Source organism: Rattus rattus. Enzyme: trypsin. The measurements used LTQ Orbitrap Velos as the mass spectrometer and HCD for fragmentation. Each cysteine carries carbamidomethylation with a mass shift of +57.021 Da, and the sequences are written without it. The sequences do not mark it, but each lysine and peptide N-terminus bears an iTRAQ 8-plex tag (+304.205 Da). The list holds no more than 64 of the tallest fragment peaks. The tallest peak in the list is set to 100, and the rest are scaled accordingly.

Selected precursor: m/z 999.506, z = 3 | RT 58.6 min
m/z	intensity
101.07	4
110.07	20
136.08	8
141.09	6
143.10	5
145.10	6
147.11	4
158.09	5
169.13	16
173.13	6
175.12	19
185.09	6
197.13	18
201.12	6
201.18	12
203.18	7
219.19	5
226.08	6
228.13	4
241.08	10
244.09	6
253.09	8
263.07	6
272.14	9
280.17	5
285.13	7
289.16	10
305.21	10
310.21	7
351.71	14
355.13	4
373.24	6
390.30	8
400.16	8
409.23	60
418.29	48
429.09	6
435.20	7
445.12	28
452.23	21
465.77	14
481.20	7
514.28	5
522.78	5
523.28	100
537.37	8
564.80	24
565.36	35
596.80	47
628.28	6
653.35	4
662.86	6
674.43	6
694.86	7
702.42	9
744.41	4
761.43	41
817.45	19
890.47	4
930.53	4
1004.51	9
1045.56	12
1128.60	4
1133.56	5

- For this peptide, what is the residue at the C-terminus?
  R, arginine.

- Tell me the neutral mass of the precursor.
  That works out to 2995.496 Da: (m/z − 1.00728) × 3.

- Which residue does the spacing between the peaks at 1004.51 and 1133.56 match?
  The peaks are 129.05 apart, matching glutamate (E) with residue mass 129.04.

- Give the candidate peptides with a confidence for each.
  IFHDLDM(ox)LTTVQEENEPVIYNR [confident, 99%]

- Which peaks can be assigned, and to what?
  101.07 Imm-Q, 110.07 Imm-H, 136.08 Imm-Y, 158.09 y1-NH3, 169.13 PV-CO internal, 173.13 TV-CO internal, 175.12 y1, 197.13 PV internal, 201.12 TV internal, 226.08 EN-H2O internal, 228.13 VQ internal, 244.09 EN internal, 253.09 HD internal, 263.07 DM(ox) internal, 272.14 y2-NH3, 285.13 FH internal, 289.16 y2, 305.21 intact tag, 310.21 PVI internal, 351.71 b3++, 390.30 a1, 400.16 FHD internal, 409.23 b4++, 418.29 b1, 435.20 y3-NH3, 452.23 y3, 465.77 b5++, 481.20 HDLD internal, 514.28 b6-H2O++, 523.28 b6++, 537.37 a2, 565.36 b2, 596.80 b7++, 653.35 b8++, 674.43 a3, 694.86 b9-H2O++, 702.42 b3, 744.41 y6-NH3, 761.43 y6, 817.45 b4, 890.47 y7, 930.53 b5, 1004.51 y8, 1045.56 b6, 1128.60 b7-CH4SO, 1133.56 y9

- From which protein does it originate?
  Serine beta-lactamase-like protein LACTB, mitochondrial (Lactb, D3ZFJ6, Rattus norvegicus), residues 353 to 374.

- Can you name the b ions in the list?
  b1, b2, b3, b4, b5, b6, b7 and b8.

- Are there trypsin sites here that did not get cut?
  Zero missed sites.

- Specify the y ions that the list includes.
  y1, y2, y3, y6, y7, y8 and y9.